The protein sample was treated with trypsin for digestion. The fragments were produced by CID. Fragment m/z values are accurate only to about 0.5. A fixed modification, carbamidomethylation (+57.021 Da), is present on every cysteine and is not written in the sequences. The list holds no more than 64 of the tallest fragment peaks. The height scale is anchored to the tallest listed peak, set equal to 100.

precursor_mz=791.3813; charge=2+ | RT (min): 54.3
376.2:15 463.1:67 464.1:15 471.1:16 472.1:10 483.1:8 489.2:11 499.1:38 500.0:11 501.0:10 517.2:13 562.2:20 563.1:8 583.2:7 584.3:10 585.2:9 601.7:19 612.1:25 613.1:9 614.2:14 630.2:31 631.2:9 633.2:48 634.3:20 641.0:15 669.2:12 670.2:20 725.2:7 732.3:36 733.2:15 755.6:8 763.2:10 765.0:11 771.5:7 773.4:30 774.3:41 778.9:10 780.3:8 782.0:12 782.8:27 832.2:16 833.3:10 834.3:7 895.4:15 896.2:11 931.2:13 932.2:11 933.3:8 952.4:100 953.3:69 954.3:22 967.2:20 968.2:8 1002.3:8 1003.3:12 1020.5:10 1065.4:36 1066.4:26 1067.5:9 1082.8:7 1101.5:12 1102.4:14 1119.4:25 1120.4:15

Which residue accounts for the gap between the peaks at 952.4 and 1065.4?
The difference is 113.0, which corresponds to leucine or isoleucine (L/I), residue mass 113.1.

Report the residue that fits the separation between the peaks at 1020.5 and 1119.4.
A gap of 98.9 fits valine (V), residue mass 99.1.

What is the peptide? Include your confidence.
- ESNWIGYVAVSNDK: 0.99

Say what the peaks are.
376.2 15 y3
463.1 67 y4
464.1 15 y4 M+1
471.1 16 ?
472.1 10 ?
483.1 8 ?
489.2 11 a4
499.1 38 b4-H2O
500.0 11 ?
501.0 10 ?
517.2 13 b4
562.2 20 y5
563.1 8 y5 M+1
583.2 7 ?
584.3 10 ?
585.2 9 ?
601.7 19 ?
612.1 25 b5-H2O
613.1 9 ?
614.2 14 ?
630.2 31 b5
631.2 9 b5 M+1
633.2 48 y6
634.3 20 y6 M+1
641.0 15 ?
669.2 12 b6-H2O
670.2 20 b6-NH3
725.2 7 ?
732.3 36 y7
733.2 15 y7 M+1
755.6 8 ?
763.2 10 ?
765.0 11 ?
771.5 7 ?
773.4 30 ?
774.3 41 ?
778.9 10 ?
780.3 8 ?
782.0 12 ?
782.8 27 ?
832.2 16 b7-H2O
833.3 10 ?
834.3 7 ?
895.4 15 y8
896.2 11 y8 M+1
931.2 13 ?
932.2 11 ?
933.3 8 ?
952.4 100 y9
953.3 69 y9 M+1
954.3 22 ?
967.2 20 ?
968.2 8 ?
1002.3 8 b9-H2O
1003.3 12 ?
1020.5 10 b9
1065.4 36 y10
1066.4 26 y10 M+1
1067.5 9 ?
1082.8 7 ?
1101.5 12 b10-H2O
1102.4 14 ?
1119.4 25 b10
1120.4 15 b10 M+1

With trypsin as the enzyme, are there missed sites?
The peptide contains none.